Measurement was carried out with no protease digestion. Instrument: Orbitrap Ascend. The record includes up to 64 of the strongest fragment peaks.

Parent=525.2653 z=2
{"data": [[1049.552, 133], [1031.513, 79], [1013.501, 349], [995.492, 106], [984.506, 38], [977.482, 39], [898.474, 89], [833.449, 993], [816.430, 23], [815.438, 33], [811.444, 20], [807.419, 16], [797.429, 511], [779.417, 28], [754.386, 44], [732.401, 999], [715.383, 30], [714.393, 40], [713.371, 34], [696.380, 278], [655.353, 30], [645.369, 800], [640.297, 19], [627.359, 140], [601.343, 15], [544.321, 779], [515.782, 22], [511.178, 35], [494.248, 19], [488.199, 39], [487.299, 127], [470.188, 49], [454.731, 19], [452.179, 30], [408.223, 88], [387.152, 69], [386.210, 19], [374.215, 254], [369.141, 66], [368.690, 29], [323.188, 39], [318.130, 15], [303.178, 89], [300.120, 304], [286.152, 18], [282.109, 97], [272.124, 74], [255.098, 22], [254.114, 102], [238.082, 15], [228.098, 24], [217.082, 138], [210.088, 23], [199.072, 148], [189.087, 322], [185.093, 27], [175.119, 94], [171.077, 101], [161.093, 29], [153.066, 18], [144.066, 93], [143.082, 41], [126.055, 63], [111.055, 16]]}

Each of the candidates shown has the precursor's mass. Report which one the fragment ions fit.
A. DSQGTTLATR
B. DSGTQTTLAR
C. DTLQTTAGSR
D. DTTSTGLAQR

The answer is DTTSTGLAQR, option D. Per candidate, the matched b and y ions number 1 for A, 1 for B, 3 for C and 11 for D.

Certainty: 99%
Fragment annotation:
* 175.119 = y1
* 189.087 = a2
* 199.072 = b2-H2O
* 217.082 = b2
* 286.152 = y2-NH3
* 300.120 = b3-H2O
* 303.178 = y2
* 318.130 = b3
* 323.188 = y6^2
* 374.215 = y3
* 387.152 = b4-H2O
* 408.223 = y8-H2O^2
* 487.299 = y4
* 488.199 = b5-H2O
* 544.321 = y5
* 627.359 = y6-H2O
* 645.369 = y6
* 714.393 = y7-H2O
* 732.401 = y7
* 815.438 = y8-H2O
* 816.430 = y8-NH3
* 833.449 = y8